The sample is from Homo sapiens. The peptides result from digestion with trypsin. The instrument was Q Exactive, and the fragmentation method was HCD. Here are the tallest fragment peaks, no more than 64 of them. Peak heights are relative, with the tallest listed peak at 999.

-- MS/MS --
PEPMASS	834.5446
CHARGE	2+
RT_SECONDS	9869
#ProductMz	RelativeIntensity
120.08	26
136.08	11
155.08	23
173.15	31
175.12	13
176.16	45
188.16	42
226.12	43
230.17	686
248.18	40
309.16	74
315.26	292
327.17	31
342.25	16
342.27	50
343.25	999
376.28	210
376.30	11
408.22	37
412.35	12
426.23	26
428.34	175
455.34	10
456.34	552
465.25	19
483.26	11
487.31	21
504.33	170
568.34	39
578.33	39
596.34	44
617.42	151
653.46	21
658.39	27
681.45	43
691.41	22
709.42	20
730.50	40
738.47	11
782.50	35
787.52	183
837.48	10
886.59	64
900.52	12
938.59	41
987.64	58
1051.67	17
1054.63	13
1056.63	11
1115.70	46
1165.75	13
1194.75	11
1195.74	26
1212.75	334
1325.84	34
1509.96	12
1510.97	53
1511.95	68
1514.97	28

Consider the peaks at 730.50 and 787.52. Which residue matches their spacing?
The gap is 57.02, which matches glycine (G), residue mass 57.02.

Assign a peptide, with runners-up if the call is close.
#1 (+229.16)-LIPGATVGLLQK(+229.16)	0.99

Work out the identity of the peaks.
376.28 is y1, 504.33 is y2, 617.42 is y3, 730.50 is y4, 787.52 is y5, 886.59 is y6, 987.64 is y7, 1115.70 is y9, 1212.75 is y10, 1325.84 is y11, 343.25 is b1, 456.34 is b2, 681.45 is b5, 782.50 is b6, 938.59 is b8, 1051.67 is b9, 487.31 is y2-NH3, 1194.75 is y10-H2O, 315.26 is a1, 428.34 is a2, 653.46 is a5, 155.08 is PG internal, 226.12 is PGA internal, 327.17 is PGAT internal, 426.23 is PGATV internal, 483.26 is PGATVG internal, 230.17 is whole tag

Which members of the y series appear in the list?
y1, y2, y3, y4, y5, y6, y7, y9, y10 and y11.

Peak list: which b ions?
b1, b2, b5, b6, b8 and b9.

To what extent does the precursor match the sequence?
The error is -0.3 ppm relative to the theoretical m/z of 834.5448.